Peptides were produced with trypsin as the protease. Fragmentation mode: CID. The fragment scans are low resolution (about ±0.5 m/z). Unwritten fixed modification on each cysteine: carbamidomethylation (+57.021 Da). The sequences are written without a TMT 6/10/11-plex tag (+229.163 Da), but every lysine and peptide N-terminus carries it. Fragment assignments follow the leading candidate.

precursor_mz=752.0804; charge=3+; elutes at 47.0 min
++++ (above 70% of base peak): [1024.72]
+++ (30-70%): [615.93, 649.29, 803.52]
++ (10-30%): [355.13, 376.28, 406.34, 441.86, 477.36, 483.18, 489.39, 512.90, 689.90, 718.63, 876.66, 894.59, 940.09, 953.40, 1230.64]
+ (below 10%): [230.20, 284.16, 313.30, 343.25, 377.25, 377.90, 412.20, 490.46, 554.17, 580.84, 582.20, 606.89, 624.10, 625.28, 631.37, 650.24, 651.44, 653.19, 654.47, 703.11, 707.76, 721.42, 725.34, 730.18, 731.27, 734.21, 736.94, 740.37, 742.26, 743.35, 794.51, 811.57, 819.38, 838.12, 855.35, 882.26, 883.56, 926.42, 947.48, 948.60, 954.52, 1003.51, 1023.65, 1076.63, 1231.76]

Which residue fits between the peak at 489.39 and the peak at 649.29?
A gap of 159.90 fits cysteine (C) with carbamidomethylation, residue mass 160.03.

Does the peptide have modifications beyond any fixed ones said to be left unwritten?
No, there is none to report.

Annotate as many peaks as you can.
376.28 → y1 +K
489.39 → y2 +L
649.29 → y3 +C
819.38 → y5 +AV
876.66 → y6 +G
1076.63 → y8 +EA
1230.64 → y10 +PG
615.93 → y10++
651.44 → y11++ +A
343.25 → b1 +L
625.28 → b4 +PGQ
811.57 → b6 +EG
406.34 → b6++
441.86 → b7++ +A
953.40 → b8 +A
477.36 → b8++
1024.72 → b9 +A
512.90 → b9++
654.47 → b12++ +PGE
689.90 → b13++ +A
718.63 → b14++ +G
803.52 → b16++ +AV
883.56 → b17++ +C
940.09 → b18++ +L
631.37 → y3-H2O
580.84 → b11-H2O++
412.20 → a2
377.25 → y1 M+1
490.46 → y2 M+1
650.24 → y3 M+1
954.52 → b8 M+1
1231.76 → y10 M+1

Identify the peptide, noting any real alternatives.
LPGQEGAAAPGEAGAVCLK
Confidence: 99%
Other candidates: none